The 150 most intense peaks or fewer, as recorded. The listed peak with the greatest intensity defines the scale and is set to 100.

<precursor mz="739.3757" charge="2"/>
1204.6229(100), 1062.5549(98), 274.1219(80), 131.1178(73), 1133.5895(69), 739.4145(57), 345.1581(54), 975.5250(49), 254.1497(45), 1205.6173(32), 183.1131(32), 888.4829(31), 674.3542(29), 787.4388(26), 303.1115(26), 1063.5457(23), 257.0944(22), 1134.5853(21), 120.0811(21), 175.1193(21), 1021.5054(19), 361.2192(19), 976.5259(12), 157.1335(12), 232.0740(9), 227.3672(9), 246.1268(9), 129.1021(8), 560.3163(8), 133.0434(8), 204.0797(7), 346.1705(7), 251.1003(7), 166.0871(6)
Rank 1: LC[Carbamidomethyl]AASSTLNAQSVR
Reliability: confident, 99%
Modifications: carbamidomethylation on C2
Error: +0.9 ppm
Cleavages seen: 10 of 13
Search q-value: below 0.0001
Organism: Myxococcus xanthus
Order not shown by the fragments: L1-C2, A10-Q11, S12-V13
Assigned peaks: imm C(cam) at 133.0434; y1 at 175.1193; int C[Carbamidomethyl]A-CO at 204.0797; int C[Carbamidomethyl]A at 232.0740; a2 at 246.1268; b2 at 274.1219; int C[Carbamidomethyl]AA at 303.1115; b3 at 345.1581; y3 at 361.2192; y5 at 560.3163; y6 at 674.3542; y7 at 787.4388; y8 at 888.4829; y9 at 975.5250; y9 isotope at 976.5259; y10 at 1062.5549; y11 at 1133.5895; y11 isotope at 1134.5853; y12 at 1204.6229; y12 isotope at 1205.6173

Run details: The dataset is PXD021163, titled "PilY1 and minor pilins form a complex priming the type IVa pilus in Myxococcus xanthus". Sample from Myxococcus xanthus DK 1622. Sample details: strain: DK1622 derivative. Proteins were proteolysed with trypsin. The spectra were recorded on Q Exactive.